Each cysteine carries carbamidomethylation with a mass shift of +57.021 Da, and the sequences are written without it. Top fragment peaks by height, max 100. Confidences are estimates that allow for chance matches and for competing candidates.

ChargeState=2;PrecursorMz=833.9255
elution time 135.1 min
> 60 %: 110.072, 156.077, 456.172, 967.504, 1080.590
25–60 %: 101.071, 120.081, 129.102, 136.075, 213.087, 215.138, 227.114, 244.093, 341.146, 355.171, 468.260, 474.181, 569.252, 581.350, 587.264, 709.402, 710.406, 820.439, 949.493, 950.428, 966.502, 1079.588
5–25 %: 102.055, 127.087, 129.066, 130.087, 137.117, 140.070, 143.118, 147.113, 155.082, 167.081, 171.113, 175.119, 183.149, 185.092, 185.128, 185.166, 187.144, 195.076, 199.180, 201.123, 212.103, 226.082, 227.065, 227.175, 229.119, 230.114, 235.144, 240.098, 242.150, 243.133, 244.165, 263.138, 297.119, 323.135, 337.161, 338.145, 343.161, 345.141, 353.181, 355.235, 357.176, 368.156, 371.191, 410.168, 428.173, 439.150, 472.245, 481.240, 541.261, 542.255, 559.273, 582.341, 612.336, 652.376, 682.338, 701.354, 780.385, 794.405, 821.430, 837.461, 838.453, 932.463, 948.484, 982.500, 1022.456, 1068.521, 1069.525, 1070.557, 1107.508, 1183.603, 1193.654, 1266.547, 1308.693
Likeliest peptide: ETQDLIEQGALLQAH via the M+1 peak (90%)
PTMs: none
Formula: C71H116N20O26
Calculated monoisotopic mass: 1664.8370 Da
Matched intensity: 55%
Bonds covered: 11 of 14
Species: Homo sapiens
Order not fixed by the main ion series: E1-D4
Fragment matches: 456.172 [b4-H2O], 156.077 [y1], 967.504 [y9 isotope], 110.072 [immonium H], 1080.590 [y10 isotope], 101.071 [immonium Q], 227.114 [y2], 468.260 [y4], 355.171 [y3], 966.502 [y9], 341.146 [b3-H2O], 710.406 [y7 isotope], 709.402 [y7], 587.264 [b5], 1079.588 [y10], 474.181 [b4], 569.252 [b5-H2O], 820.439 [y8-NH3], 213.087 [b2-H2O], 581.350 [y5], 949.493 [y9-NH3], 242.150 [internal-GAL], 357.176 [internal-QDL], 102.055 [a1], 345.141 [internal-TQD], 559.273 [a5], 337.161 [y3-H2O], 338.145 [y3-NH3], 355.235 [internal-LLQ], 948.484 [y9-H2O], 682.338 [b6-H2O], 371.191 [internal-IEQ], 837.461 [y8], 353.181 [internal-IEQ-H2O], 652.376 [y6]

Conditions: Taxon: Homo sapiens. Sample details: material: formalin-fixed paraffin-embedded tumor tissue; clinical group: diffuse large B-cell lymphoma; mixed: patient tumor and super-SILAC cell line standard; extract: tryptic peptides, strong anion exchange fractionation. The method of fragmentation was HCD.